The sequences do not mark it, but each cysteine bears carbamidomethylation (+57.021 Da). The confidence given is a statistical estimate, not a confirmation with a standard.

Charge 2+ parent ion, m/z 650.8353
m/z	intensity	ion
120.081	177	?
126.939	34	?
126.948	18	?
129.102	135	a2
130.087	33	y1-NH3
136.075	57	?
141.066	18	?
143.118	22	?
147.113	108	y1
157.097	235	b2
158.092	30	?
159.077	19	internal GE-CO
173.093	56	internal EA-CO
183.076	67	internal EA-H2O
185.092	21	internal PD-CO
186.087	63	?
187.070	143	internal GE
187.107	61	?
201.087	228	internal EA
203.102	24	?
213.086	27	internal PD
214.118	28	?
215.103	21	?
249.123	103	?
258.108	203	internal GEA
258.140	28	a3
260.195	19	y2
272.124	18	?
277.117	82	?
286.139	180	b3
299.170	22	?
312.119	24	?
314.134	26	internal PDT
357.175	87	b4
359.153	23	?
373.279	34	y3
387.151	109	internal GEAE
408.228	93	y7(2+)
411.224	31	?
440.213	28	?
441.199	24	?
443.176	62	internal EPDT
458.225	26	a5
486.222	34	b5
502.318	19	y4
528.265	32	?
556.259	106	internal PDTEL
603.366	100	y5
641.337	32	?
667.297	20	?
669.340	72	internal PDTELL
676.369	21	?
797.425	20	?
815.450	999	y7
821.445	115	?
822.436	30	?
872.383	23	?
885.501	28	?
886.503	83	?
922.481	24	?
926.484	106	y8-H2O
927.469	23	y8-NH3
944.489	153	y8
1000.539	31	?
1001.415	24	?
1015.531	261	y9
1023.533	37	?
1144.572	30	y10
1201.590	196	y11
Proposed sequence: VGEAEPDTELLK (confident)
Formula: C56H93N13O22; Precursor error: +0.2 ppm; Backbone bonds with an ion: 10 of 11; Observed mass: 1299.656 Da; Order not shown by the fragments: P6-D7

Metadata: Proteolytic enzyme: trypsin. Fragmentation: HCD.